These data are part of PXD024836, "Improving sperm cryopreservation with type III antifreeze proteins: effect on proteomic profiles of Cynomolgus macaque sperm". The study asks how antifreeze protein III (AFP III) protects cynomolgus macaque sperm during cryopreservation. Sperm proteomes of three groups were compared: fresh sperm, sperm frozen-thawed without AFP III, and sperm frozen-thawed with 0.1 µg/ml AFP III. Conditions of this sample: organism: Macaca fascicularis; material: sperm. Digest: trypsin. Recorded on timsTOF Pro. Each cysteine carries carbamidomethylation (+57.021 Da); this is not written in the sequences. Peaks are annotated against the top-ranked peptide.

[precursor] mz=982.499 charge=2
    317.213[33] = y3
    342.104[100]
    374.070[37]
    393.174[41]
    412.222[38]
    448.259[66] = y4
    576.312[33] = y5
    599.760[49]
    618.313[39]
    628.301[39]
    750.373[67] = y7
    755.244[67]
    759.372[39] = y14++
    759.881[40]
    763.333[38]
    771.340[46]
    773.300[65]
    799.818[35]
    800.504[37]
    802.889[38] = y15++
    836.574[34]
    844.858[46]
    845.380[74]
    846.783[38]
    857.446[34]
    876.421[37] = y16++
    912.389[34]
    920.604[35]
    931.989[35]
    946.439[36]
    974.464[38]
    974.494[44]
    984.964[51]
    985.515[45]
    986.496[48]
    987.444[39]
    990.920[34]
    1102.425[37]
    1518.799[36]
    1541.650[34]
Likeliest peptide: IVFSPEEAK(carb)AVSSQMIGK (30%)
Neutral mass: 1962.983 Da